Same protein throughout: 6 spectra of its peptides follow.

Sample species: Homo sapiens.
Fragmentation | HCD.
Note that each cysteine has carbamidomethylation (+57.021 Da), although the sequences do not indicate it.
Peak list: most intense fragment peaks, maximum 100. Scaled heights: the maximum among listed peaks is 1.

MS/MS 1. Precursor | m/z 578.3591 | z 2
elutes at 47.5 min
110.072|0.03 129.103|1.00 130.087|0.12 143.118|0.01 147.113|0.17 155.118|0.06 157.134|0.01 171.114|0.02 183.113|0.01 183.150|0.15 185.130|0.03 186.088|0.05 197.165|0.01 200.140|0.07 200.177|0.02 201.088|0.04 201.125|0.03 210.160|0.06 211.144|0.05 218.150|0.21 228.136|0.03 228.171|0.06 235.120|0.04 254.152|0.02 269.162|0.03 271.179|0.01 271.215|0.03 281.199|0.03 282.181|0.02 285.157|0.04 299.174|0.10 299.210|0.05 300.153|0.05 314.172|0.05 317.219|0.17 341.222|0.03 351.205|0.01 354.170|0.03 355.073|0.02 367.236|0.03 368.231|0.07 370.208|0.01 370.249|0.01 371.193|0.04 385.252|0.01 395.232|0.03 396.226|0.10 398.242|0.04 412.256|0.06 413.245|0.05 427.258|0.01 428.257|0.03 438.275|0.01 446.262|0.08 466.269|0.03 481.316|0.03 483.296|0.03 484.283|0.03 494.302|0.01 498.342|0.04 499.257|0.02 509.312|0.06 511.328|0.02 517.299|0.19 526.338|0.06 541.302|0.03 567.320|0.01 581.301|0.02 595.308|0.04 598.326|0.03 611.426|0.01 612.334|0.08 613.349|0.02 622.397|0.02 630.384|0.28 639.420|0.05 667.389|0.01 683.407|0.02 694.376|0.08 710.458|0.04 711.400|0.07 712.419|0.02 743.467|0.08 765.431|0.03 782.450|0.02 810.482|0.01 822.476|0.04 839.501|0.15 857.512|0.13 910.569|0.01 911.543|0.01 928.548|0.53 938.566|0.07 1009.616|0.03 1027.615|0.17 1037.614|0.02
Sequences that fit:
1. KVANIIAEVAK - high
Explained peaks: 129.103 y1-H2O, 928.548 y9, 630.384 y6, 218.150 y2, 517.299 y5, 147.113 y1, 1027.615 y10, 317.219 y3, 839.501 b8, 857.512 y8, 130.087 y1-NH3, 396.226 b4-NH3, 299.174 int ANI, 743.467 y7, 446.262 y4, 938.566 b9, 200.140 y2-H2O, 210.160 b2-H2O, 526.338 b5, 412.256 int ANII, 228.171 b2, 509.312 b5-NH3, 314.172 int IAE, 299.210 b3, 639.420 b6, 186.088 int AN, 211.144 b2-NH3, 300.153 int AEV, 371.193 int AEVA, 398.242 int VANI, 498.342 a5, 822.476 b8-NH3, 201.088 int AE, 285.157 int VAN, 710.458 b7, 228.136 int NI, 281.199 b3-H2O, 341.222 int NII, 185.130 int IA, 201.125 y2-NH3, 271.215 a3, 1009.616 b10, 622.397 b6-NH3, 200.177 a2, 171.114 int VA, 282.181 b3-NH3, 143.118 int VA-CO, 910.569 a9, 427.258 int IIAE, 157.134 int IA-CO, 611.426 a6

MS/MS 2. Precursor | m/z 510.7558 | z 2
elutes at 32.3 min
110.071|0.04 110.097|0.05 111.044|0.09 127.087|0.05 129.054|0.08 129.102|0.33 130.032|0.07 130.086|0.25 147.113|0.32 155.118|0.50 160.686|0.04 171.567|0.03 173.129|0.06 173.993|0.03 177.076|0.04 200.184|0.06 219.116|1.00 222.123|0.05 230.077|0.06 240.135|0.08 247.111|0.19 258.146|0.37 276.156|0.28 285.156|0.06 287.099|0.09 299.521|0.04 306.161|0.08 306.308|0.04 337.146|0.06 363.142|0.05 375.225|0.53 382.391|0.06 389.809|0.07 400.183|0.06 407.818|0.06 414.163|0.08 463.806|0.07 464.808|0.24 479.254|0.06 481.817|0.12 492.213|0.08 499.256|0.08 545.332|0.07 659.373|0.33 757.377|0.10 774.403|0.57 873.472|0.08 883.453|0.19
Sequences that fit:
1. M[+15.9949]VDNGIVEK - high
Explained peaks: 219.116 a2, 774.403 y7, 375.225 y3, 258.146 y2-H2O, 129.102 y1-H2O, 659.373 y6, 147.113 y1, 276.156 y2, 130.086 y1-NH3, 247.111 b2, 757.377 y7-NH3, 287.099 int DNG, 873.472 y8, 545.332 y5, 230.077 int DN, 285.156 int NGI, 400.183 int DNGI

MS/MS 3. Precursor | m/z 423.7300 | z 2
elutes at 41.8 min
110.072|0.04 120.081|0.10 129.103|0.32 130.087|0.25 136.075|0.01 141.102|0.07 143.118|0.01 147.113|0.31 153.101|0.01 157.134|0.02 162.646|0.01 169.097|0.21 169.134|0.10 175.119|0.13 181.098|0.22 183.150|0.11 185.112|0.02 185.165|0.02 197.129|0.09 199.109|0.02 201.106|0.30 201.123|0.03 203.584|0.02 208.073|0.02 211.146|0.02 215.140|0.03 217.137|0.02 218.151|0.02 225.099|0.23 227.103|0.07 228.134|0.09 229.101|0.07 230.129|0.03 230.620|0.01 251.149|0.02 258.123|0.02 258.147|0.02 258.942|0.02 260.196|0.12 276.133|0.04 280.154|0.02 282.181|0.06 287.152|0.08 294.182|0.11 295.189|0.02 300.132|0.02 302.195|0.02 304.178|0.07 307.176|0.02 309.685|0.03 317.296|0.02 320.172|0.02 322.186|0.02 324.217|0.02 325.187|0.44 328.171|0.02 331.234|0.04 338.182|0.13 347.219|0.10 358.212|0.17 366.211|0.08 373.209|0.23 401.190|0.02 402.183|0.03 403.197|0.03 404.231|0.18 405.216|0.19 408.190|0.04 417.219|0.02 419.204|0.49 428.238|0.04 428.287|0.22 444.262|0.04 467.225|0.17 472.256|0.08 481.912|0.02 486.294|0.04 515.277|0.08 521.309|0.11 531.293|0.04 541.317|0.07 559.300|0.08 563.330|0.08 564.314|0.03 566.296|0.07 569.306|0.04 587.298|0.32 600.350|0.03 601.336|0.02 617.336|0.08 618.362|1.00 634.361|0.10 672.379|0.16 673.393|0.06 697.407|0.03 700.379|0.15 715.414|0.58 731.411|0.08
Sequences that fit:
1. MPPVQFK - high
Explained peaks: 618.362 y5, 715.414 y6, 325.187 int PVQ, 129.103 y1-H2O, 147.113 y1, 201.106 a2, 130.087 y1-NH3, 405.216 y3-NH3, 404.231 y3-H2O, 358.212 y6^2, 294.182 y2, 521.309 y4, 120.081 imm. F, 472.256 int PVQF, 229.101 b2, 569.306 int PPVQF, 309.685 y5^2, 601.336 y5-NH3

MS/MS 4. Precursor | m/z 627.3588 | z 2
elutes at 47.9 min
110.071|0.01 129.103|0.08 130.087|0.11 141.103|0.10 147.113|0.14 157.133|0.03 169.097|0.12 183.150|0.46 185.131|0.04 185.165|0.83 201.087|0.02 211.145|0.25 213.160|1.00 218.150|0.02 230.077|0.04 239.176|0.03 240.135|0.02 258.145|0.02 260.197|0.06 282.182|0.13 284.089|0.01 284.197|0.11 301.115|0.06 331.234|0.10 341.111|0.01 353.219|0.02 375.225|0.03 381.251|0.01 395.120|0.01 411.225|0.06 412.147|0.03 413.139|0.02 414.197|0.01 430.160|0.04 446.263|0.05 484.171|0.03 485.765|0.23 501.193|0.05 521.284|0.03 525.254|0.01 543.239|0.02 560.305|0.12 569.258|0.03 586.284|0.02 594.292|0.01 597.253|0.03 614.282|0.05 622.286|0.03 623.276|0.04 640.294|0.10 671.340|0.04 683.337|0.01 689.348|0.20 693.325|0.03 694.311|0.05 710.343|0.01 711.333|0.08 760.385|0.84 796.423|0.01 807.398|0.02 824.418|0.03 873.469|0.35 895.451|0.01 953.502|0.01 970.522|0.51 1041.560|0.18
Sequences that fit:
1. VLAPLAENDAIK - high
Explained peaks: 213.160 b2, 760.385 y7, 185.165 a2, 970.522 y9, 183.150 int PL-CO, 873.469 y8, 211.145 int PL, 485.765 y9^2, 689.348 y6, 1041.560 y10, 147.113 y1, 282.182 int LAP, 560.305 y5, 169.097 int AP, 284.197 b3, 130.087 y1-NH3, 141.103 int AP-CO, 331.234 y3, 640.294 int PLAEND, 129.103 y1-H2O, 411.225 int PLAE, 260.197 y2, 301.115 int NDA, 446.263 y4, 230.077 int ND, 671.340 y6-H2O, 430.160 int AEND, 521.284 y10^2, 353.219 int APLA, 201.087 int AE, 414.197 int NDAI, 953.502 y9-NH3, 381.251 b4

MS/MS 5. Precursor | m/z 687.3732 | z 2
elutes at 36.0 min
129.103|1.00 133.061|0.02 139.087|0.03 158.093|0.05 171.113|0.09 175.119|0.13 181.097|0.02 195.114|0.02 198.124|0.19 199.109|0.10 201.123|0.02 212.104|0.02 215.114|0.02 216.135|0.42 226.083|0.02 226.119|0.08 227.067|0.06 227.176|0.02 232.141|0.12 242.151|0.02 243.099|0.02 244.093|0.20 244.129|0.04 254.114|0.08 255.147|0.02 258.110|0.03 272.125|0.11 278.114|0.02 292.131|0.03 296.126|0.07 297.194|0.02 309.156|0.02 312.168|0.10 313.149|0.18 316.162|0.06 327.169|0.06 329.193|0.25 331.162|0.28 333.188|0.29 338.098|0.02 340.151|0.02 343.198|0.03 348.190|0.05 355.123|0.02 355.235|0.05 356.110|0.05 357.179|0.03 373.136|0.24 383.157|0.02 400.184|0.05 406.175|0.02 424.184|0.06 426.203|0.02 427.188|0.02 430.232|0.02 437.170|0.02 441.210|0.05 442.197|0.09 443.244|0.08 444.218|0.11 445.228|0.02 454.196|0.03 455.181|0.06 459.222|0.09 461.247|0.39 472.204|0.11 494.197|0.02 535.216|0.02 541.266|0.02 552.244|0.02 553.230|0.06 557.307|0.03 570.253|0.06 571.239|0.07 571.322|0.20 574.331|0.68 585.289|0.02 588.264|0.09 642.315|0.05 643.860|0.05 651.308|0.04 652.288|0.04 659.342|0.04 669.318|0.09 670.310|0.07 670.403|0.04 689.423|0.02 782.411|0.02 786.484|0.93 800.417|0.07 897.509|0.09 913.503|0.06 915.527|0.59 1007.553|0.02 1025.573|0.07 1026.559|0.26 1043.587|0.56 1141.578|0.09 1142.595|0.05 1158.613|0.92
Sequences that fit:
1. SKDQEVLLQTGR - high
Explained peaks: 786.484 y7, 1158.613 y10, 574.331 y5, 915.527 y8, 1043.587 y9, 216.135 b2, 461.247 y4, 333.188 y3, 331.162 b3, 1026.559 y9-NH3, 373.136 int DQE, 244.093 int DQ, 198.124 b2-H2O, 313.149 b3-H2O, 175.119 y1, 232.141 y2, 444.218 y4-NH3, 472.204 int DQEV, 199.109 b2-NH3, 459.222 b4, 588.264 b5, 1141.578 y10-NH3, 897.509 y8-H2O, 442.197 b4-NH3, 669.318 b6-H2O, 1025.573 y9-H2O, 670.310 b6-NH3, 800.417 b7, 571.239 b5-NH3, 913.503 b8, 316.162 y3-NH3, 570.253 b5-H2O, 355.235 int LLQ, 441.210 b4-H2O, 158.093 y1-NH3, 643.860 y11^2, 244.129 int KD, 258.110 int QE, 343.198 int LQT, 357.179 int QEV, 557.307 y5-NH3, 355.123 int DQE-H2O, 242.151 int LQ, 227.176 int LL, 215.114 y2-NH3, 782.411 b7-H2O

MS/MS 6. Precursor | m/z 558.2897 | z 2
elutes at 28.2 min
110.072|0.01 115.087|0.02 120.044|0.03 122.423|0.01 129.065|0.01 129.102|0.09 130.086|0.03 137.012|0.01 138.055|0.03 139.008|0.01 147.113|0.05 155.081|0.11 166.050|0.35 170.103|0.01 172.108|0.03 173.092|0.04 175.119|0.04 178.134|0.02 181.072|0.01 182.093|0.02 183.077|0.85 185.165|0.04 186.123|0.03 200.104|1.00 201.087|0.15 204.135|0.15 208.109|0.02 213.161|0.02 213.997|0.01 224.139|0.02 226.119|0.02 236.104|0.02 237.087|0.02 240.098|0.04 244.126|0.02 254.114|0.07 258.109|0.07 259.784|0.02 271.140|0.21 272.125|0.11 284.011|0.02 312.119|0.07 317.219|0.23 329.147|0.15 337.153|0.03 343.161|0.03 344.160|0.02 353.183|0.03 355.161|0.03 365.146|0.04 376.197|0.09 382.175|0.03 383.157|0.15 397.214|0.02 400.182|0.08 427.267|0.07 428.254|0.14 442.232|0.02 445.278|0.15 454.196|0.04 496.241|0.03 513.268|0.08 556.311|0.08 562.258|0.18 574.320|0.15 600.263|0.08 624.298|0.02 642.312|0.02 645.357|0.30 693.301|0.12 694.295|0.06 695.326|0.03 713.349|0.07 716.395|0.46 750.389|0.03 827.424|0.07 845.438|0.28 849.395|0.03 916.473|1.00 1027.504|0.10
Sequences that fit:
1. AQAEAAEQLGK - high
Explained peaks: 916.473 y9, 200.104 b2, 183.077 b2-NH3, 716.395 y7, 645.357 y6, 845.438 y8, 317.219 y3, 271.140 b3, 204.135 y2, 201.087 int AE, 574.320 y5, 445.278 y4, 383.157 b4-NH3, 329.147 int QAE, 428.254 y4-NH3, 272.125 int AEA, 1027.504 y10-NH3, 129.102 y1-H2O, 400.182 b4, 556.311 y5-H2O, 258.109 int EQ, 427.267 y4-H2O, 827.424 y8-H2O, 254.114 b3-NH3, 147.113 y1, 173.092 int AE-CO, 240.098 int EQ-H2O, 454.196 b5-NH3, 382.175 b4-H2O, 130.086 y1-NH3, 186.123 y2-H2O, 343.161 int AEAA, 172.108 a2, 442.232 int AEQL, 182.093 b2-H2O

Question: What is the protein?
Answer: Rap1 GTPase-GDP dissociation stimulator 1 (RAP1GDS1, P52306).

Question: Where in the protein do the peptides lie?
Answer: KVANIIAEVAK (67-77), SKDQEVLLQTGR (100-111), VLAPLAENDAIK (247-258), MVDNGIVEK (353-361), MPPVQFK (415-421), AQAEAAEQLGK (432-442).

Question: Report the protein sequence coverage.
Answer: They cover 62 of 607 residues (10%).